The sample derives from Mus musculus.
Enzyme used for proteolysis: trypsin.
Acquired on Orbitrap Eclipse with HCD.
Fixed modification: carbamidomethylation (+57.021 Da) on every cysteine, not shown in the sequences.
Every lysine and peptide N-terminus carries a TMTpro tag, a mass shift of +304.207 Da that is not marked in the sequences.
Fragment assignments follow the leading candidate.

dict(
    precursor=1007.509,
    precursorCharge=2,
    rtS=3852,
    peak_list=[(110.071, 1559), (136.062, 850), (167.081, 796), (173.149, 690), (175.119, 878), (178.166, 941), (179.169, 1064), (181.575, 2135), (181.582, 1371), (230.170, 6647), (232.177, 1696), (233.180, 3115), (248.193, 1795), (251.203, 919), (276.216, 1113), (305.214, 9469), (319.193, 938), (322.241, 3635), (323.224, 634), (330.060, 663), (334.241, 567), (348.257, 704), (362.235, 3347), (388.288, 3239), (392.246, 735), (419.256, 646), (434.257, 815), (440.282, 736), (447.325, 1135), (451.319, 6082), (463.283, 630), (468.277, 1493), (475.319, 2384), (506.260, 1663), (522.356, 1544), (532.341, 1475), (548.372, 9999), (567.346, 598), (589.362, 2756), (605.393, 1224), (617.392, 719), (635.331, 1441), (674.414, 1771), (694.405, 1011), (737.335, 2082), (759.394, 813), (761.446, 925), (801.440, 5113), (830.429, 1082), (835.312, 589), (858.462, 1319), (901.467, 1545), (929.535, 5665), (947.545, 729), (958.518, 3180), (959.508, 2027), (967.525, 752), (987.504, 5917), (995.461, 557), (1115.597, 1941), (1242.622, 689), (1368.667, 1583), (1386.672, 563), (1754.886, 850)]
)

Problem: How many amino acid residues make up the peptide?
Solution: A total of 15 residues.

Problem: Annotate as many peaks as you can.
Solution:
ion	m/z
cleaved tag	305.214
a1	334.241
b1	362.235
a2	447.325
y1	451.319
b2	475.319
b3	532.341
y2	548.372
b4	589.362
y3-H3PO4	617.392
y4-H3PO4	674.414
y5-H3PO4	761.446
b6	801.440
b7	858.462
y7-H3PO4	929.535
prec-H3PO4++	958.518
a8	959.508
b8	987.504
y9-H3PO4	1115.597
b11	1242.622
b13-H3PO4	1368.667

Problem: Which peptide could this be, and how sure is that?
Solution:
1) GLGGPDGEPASGS(ph)PK, 99%

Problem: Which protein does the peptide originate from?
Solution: Pecanex-like protein 3 (Pcnx3, Q8VI59), residues 1943 to 1957.